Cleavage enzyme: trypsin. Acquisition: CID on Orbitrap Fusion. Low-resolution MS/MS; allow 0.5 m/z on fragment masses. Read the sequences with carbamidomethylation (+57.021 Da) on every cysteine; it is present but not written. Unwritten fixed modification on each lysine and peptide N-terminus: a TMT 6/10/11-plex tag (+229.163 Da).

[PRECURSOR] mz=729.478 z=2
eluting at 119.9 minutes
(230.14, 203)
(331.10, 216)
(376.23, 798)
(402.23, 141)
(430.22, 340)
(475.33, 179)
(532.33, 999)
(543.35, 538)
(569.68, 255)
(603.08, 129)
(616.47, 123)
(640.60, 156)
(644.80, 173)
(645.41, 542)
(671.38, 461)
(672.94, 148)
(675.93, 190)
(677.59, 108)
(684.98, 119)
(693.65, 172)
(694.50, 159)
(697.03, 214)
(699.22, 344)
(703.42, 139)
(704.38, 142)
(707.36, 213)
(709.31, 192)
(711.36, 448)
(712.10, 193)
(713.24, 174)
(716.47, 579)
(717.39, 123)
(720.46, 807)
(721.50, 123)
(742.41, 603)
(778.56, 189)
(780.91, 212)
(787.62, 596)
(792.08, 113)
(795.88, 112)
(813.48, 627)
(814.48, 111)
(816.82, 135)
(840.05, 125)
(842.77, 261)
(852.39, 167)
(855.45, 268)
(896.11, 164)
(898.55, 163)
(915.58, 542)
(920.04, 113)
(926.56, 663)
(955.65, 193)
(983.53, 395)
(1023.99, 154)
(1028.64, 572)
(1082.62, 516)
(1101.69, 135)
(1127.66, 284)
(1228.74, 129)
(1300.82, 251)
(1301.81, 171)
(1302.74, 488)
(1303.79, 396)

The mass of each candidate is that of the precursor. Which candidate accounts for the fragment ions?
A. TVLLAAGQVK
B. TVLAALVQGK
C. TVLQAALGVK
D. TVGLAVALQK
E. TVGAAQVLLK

C, TVLQAALGVK.

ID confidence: firm, 99%
Ions assigned: 331.10 -> b1, 376.23 -> y1, 402.23 -> a2, 430.22 -> b2, 475.33 -> y2, 532.33 -> y3, 543.35 -> b3, 645.41 -> y4, 671.38 -> b4, 716.47 -> y5, 717.39 -> y5 iso1, 720.46 -> precursor-H2O++, 742.41 -> b5, 787.62 -> y6, 813.48 -> b6, 814.48 -> b6 iso1, 898.55 -> y7-NH3 or a7, 915.58 -> y7, 926.56 -> b7, 983.53 -> b8, 1028.64 -> y8, 1082.62 -> b9, 1127.66 -> y9